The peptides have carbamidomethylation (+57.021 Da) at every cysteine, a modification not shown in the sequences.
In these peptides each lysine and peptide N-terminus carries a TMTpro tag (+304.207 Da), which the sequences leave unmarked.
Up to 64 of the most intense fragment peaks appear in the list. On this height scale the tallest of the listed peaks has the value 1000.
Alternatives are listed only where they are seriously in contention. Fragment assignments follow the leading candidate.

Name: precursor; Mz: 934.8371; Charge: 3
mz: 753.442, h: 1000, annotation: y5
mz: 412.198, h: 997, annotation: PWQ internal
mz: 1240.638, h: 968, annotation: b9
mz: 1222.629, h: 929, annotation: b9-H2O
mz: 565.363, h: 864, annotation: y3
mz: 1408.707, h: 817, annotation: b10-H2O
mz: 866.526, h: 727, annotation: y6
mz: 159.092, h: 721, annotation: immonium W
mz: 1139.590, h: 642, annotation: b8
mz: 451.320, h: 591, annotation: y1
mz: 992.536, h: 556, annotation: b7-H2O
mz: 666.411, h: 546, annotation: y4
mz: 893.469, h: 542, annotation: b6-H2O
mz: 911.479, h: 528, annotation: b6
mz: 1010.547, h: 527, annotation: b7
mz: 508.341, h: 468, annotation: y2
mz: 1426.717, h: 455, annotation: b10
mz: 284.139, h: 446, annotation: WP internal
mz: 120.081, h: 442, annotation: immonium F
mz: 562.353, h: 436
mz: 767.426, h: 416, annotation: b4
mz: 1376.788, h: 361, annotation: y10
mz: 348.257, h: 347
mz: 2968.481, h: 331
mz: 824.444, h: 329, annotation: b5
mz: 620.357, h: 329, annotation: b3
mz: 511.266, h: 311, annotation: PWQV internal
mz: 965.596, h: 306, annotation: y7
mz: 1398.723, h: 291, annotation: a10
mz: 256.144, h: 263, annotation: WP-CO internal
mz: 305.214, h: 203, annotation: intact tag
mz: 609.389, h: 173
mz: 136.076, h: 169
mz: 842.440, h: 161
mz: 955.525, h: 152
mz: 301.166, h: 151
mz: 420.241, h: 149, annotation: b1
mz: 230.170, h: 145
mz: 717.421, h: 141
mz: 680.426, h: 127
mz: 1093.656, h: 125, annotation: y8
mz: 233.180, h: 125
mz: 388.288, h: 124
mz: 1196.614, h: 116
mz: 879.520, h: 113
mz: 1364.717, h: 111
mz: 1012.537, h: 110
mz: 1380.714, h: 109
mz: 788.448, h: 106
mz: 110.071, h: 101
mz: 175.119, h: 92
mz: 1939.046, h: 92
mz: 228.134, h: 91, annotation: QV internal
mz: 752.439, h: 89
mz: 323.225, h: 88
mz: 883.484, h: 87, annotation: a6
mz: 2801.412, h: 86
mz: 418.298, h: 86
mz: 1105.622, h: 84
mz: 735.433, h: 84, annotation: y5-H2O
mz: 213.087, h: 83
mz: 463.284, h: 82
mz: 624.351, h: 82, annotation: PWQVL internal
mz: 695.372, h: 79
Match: N[+0.9840]SLFGSVETWPWQVLSTGGK, probability 0.99
Modifications: deamidation on N1; Theoretical neutral mass: 2801.4885 Da; Backbone bonds with an ion: 17 of 19; Protein: Heme-binding protein 1 (Hebp1, A0A9K3Y6Z3); Order taken from the database: S2-L3, P11-W12

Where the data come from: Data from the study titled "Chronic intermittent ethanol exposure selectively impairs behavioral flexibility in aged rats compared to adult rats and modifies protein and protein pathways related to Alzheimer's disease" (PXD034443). Origin (species): Rattus norvegicus. Sample conditions: material: hippocampus; time: aged (70 weeks old at start); tmt mix: ethanol gavage and water gavage rats; fraction: 16. Digestion of the proteins employed trypsin. Note that the instrument was Q Exactive HF.